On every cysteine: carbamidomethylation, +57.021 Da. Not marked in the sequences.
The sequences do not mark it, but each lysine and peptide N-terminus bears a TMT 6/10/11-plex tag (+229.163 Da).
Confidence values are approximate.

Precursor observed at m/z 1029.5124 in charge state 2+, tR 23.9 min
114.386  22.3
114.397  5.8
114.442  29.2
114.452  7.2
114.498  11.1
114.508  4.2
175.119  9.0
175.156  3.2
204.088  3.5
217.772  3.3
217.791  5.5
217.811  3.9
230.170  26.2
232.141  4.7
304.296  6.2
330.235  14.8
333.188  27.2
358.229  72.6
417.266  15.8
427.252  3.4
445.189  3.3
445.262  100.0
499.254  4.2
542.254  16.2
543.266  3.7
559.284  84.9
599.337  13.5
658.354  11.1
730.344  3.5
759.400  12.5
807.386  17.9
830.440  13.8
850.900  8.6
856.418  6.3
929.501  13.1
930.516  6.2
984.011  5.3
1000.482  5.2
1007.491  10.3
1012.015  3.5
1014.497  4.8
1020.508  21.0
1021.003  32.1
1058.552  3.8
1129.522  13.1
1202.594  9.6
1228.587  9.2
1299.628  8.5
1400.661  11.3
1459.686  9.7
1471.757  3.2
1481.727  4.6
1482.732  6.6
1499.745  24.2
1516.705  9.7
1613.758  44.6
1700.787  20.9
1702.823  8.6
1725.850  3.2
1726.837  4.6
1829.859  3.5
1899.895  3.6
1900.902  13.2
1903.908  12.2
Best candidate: QSPGPCGSEVATVPETGR - 99%
Modifications: only the fixed ones
Mass error: +2.5 ppm
Share of listed intensity explained: 78%
Observed mass: 2057.010 Da
Order taken from the database: P5-C6, G7-S8, P14-E15
Fragment matches:
y1	175.119
y2	232.141
y3	333.188
y5	559.284
y6	658.354
y7	759.400
y8	830.440
y9	929.501
y10	1058.552
y12	1202.594
y14	1459.686
y14++	730.344
y15	1516.705
y16	1613.758
y16++	807.386
y17	1700.787
y17++	850.900
b1	358.229
b2	445.262
b4	599.337
b6	856.418
b8	1000.482
b9	1129.522
b10	1228.587
b11	1299.628
b12	1400.661
b13	1499.745
b15	1725.850
y5-NH3	542.254
b2-H2O	427.252
b13-H2O	1481.727
b13-NH3	1482.732
a1	330.235
a2	417.266
precursor-H2O++	1020.508
precursor-NH3++	1021.003
tag ion	230.170

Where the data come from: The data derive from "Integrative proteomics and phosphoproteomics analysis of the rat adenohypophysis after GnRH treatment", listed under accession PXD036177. Biological source: Rattus norvegicus. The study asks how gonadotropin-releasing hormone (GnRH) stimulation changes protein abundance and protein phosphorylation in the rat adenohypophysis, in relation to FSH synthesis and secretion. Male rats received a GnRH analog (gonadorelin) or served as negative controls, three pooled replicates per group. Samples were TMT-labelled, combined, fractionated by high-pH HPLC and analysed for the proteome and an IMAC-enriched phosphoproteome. Sample details: material: adenohypophysis; multiplexed conditions: negative control and GnRH (gonadorelin) treated. Proteins were subjected to digestion with trypsin. Fragmentation by HCD; spectra measured on Q Exactive HF.